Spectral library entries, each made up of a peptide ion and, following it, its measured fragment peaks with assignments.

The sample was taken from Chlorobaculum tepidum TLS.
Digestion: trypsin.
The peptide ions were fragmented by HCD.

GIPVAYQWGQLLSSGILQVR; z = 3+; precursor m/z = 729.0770
185.164	43	?
186.087	52	GQ internal
187.144	109	?
197.128	119	PV internal
199.180	95	LL-CO internal
201.123	145	LS internal
213.086	41	?
213.159	40	?
215.139	67	?
217.133	60	?
222.492	37	?
227.174	43	LL internal
228.134	34	QV internal
242.150	44	QL internal
245.129	38	?
268.165	117	b3
274.187	57	y2
284.197	50	GIL internal
292.129	49	YQ internal
298.118	35	?
299.170	52	GQL internal
304.131	35	?
314.207	56	LLS internal
325.186	49	?
330.295	35	?
339.165	51	?
355.139	54	?
372.165	77	QWG internal
373.209	45	?
387.188	39	?
400.228	40	?
402.245	113	y3
431.229	44	PVAY internal
438.269	39	b5
506.309	54	?
513.313	39	?
515.329	236	y4
522.267	44	?
531.346	37	?
559.287	105	PVAYQ internal
621.336	91	?
628.414	107	y5
685.434	305	y6
745.369	100	PVAYQW internal
772.466	393	y7
779.439	40	?
819.408	55	?
841.487	62	y8-H2O
847.406	54	?
859.498	999	y8
915.456	39	?
930.444	219	?
972.581	321	y9
1002.601	50	?
1019.821	44	?
1030.580	70	?
1043.531	104	?
1085.664	117	y10
1100.548	70	b10
1130.663	48	?
1143.659	55	?
1213.633	53	b11
1270.751	112	y12
1456.810	43	?
Estimated confidence: 99%

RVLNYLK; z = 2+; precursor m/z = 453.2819
183.113	20	?
183.149	23	?
185.092	20	?
186.124	32	?
197.128	31	?
204.134	72	?
211.144	29	?
211.155	29	?
213.087	88	?
228.134	20	?
230.081	19	?
234.145	66	?
239.150	22	b2-NH3
242.155	20	b4 2+
242.186	21	y2-H2O
249.160	614	?
256.177	44	b2
259.134	20	?
260.197	118	y2
269.124	19	?
277.155	277	?
283.144	49	?
287.171	26	?
288.203	131	?
305.182	320	?
311.139	49	?
314.135	69	?
333.123	23	?
341.266	24	a3
347.229	41	?
369.261	87	b3
371.156	40	?
382.175	19	?
389.167	27	?
402.199	20	?
420.209	80	?
421.260	23	?
423.260	19	y3
444.769	34	parent-NH3 2+
455.309	52	a4
460.312	26	?
466.277	63	b4-NH3
483.304	865	b4
499.251	78	?
517.262	638	?
580.297	59	?
601.346	76	?
612.334	37	?
618.372	782	a5
629.339	70	b5-NH3
630.346	262	?
645.381	19	?
646.367	999	b5
678.359	19	?
688.378	40	?
714.430	45	?
731.456	457	a6
742.425	27	b6-NH3
759.451	285	b6
768.460	20	?
776.477	33	?
777.463	56	?
793.409	43	?
872.388	61	?
Estimated confidence: 99%

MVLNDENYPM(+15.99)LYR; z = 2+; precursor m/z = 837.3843
185.165	68	?
192.977	59	?
197.129	105	?
200.489	56	?
203.121	999	a2
204.134	100	?
215.139	312	?
231.116	570	b2
243.109	92	?
243.134	179	?
252.110	91	?
262.140	84	?
282.495	65	?
300.120	78	?
301.124	99	?
323.652	54	?
325.466	59	?
332.193	105	?
338.182	175	y2
343.160	82	LND internal
355.124	69	?
419.224	100	?
428.213	110	?
430.216	68	?
446.225	360	?
447.227	549	?
448.229	606	?
451.266	74	y3
506.256	169	?
586.123	64	?
594.294	98	?
595.298	237	?
614.328	130	?
631.356	631	y5-CH4SO
645.270	59	?
695.354	545	y5
705.124	71	?
736.749	65	?
755.338	82	?
758.347	67	?
782.370	118	?
794.419	276	y6-CH4SO
819.413	313	?
858.420	179	y6
869.376	150	?
908.462	407	y7-CH4SO
972.456	118	y7
982.463	118	?
1001.948	120	?
1037.506	395	y8-CH4SO
1101.499	150	y8
1152.532	373	y9-CH4SO
1216.529	120	y9
1249.553	164	?
1266.574	616	y10-CH4SO
1277.540	73	?
1330.573	173	y10
1379.655	385	y11-CH4SO
1390.613	77	?
1391.598	72	?
1392.533	76	?
1443.661	146	y11
1481.992	79	?
Estimated confidence: 99%

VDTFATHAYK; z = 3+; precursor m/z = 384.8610
185.128	94	?
187.107	266	a2
189.087	500	?
191.118	113	?
197.128	74	?
199.071	187	?
207.113	206	?
209.103	311	?
214.733	63	?
215.102	166	b2
217.082	239	?
221.128	938	?
225.043	127	?
227.546	78	?
231.113	145	?
237.160	96	?
238.169	77	?
239.114	253	?
249.123	111	?
254.096	106	?
259.109	60	?
266.125	146	?
275.139	68	?
289.162	116	?
292.140	156	ATH-H2O internal
292.166	105	y2-H2O
310.151	826	ATH internal
310.176	169	y2
318.144	98	?
338.144	72	?
346.139	148	?
353.193	144	?
354.157	103	?
360.746	81	?
381.188	542	ATHA internal
381.214	407	y3
409.184	83	?
416.224	124	?
419.214	136	y7 2+
457.217	80	FATH internal
457.405	83	?
473.214	72	THAY internal
500.261	137	y4-H2O
518.272	323	y4
528.258	136	?
544.253	129	?
594.341	80	?
595.315	75	?
601.313	75	y5-H2O
612.347	999	?
619.319	373	y5
670.776	84	?
676.345	340	?
690.357	465	y6
761.699	78	?
837.425	177	y7
937.786	80	?
990.817	75	?
1001.918	101	?
Estimated confidence: 99%

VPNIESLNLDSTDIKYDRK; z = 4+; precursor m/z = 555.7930
183.149	162	?
197.129	195	b2
198.123	153	?
199.180	157	?
200.139	364	NI-CO internal
201.123	161	SL internal
203.067	140	DS internal
211.144	154	?
212.103	322	PN internal
215.138	157	?
226.118	222	?
227.175	191	?
228.135	200	NI internal
244.165	182	?
258.145	164	?
262.119	396	?
270.181	377	?
275.172	186	?
286.103	140	?
294.181	345	?
303.215	266	y2
311.171	132	b3
325.186	245	PNI internal
345.224	134	?
410.238	147	?
411.746	288	y6 2+
419.140	215	DSTD internal
424.254	240	b4
443.259	245	?
444.292	132	?
453.211	148	?
454.230	484	PNIE internal
499.251	207	?
519.783	214	y8 2+
538.337	221	?
547.270	154	?
553.299	260	b5
563.298	816	y9 2+
581.304	801	y4
613.330	397	?
614.334	546	?
620.812	999	y10 2+
631.340	143	?
640.329	441	b6
677.353	498	y11 2+
709.397	650	y5
712.372	184	?
725.866	349	y12-NH3 2+
727.419	320	?
734.374	381	y12 2+
753.418	186	b7
776.890	141	?
777.396	186	?
821.406	181	?
822.482	377	y6
840.496	244	?
850.438	136	b8-NH3
867.458	261	b8
885.398	179	?
912.480	211	?
937.510	305	y7
972.001	156	?
1002.043	164	?
1125.577	199	?
Estimated confidence: 98%